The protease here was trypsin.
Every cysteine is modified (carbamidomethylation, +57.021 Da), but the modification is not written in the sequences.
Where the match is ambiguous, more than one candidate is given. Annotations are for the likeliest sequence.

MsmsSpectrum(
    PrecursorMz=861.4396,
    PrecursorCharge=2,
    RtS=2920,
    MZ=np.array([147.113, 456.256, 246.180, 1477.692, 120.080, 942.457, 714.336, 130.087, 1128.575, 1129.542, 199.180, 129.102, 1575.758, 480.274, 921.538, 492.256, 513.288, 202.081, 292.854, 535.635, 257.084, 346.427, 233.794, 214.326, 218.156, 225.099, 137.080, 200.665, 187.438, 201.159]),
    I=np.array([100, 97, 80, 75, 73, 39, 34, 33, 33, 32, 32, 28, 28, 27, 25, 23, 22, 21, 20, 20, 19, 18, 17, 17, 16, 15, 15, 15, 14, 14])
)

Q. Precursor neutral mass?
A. Result 1720.865 Da; calc: (m/z − 1.00728) × 2.

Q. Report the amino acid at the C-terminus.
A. K, that is, lysine.

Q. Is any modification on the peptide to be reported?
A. Negative.

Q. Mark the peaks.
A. 120.08 is immonium F, 129.10 is y1-H2O, 130.09 is y1-NH3, 147.11 is y1, 202.08 is internal NS, 246.18 is y2, 456.26 is b4, 480.27 is y4, 714.34 is b6, 942.46 is b8, 1128.58 is b10, 1575.76 is b14

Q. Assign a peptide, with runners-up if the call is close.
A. RLADEEVESVNSFVK (confidence 99%)